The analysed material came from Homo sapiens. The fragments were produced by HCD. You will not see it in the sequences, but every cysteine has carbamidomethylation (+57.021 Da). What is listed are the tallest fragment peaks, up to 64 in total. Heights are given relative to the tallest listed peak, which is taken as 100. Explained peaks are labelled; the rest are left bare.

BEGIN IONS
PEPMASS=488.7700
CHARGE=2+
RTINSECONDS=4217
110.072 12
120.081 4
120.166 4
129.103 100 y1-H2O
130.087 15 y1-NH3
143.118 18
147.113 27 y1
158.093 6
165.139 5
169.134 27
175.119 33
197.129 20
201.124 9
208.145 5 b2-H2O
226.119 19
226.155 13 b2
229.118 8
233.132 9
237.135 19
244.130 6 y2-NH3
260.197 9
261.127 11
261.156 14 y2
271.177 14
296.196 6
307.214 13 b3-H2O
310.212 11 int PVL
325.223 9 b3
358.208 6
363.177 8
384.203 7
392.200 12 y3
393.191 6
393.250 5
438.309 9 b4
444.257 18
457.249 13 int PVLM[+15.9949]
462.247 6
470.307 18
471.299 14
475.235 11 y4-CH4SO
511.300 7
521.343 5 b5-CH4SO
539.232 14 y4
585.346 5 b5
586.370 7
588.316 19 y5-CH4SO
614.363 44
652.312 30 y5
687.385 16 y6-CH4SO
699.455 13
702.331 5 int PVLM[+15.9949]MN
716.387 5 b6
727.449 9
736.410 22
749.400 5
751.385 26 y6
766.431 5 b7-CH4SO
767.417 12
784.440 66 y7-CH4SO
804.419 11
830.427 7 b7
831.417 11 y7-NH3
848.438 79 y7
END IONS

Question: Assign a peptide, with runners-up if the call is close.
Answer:
* KPVLM[+15.9949]MNK | 95%
* KPVLMM[+15.9949]NK | 5%
These differ only in where the modification sits.

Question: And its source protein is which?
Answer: Elongation factor 2 (EEF2, P13639), residues 152 to 159.

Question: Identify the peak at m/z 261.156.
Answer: The ion at m/z 261.156 is y2, corresponding to the last 2 residues (NK), charge 1+.